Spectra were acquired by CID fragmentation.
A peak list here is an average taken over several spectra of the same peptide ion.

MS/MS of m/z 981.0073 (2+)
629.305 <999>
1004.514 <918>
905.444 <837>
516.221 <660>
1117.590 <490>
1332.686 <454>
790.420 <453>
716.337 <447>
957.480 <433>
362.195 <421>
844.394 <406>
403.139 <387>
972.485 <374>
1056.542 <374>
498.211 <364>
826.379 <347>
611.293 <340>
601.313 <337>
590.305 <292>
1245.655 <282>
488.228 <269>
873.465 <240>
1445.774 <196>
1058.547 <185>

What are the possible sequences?
1. SEGELLSQLVDSLDLSGAK (prob. 0.99)

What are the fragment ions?
362.195 y(4); 403.139 b(4); 488.228 a(5); 498.211 b(5)-H2O; 516.221 b(5); 590.305 y(6); 601.313 a(6); 611.293 b(6)-H2O; 629.305 b(6); 716.337 b(7); 790.420 y(8); 826.379 b(8)-H2O; 844.394 b(8); 905.444 y(9); 957.480 b(9); 972.485 p-NH3 2+; 1004.514 y(10); 1056.542 b(10); 1117.590 y(11); 1245.655 y(12); 1332.686 y(13); 1445.774 y(14)

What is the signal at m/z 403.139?
Peak m/z 403.139 -> b(4): the first 4 residues (SEGE), charge 1+.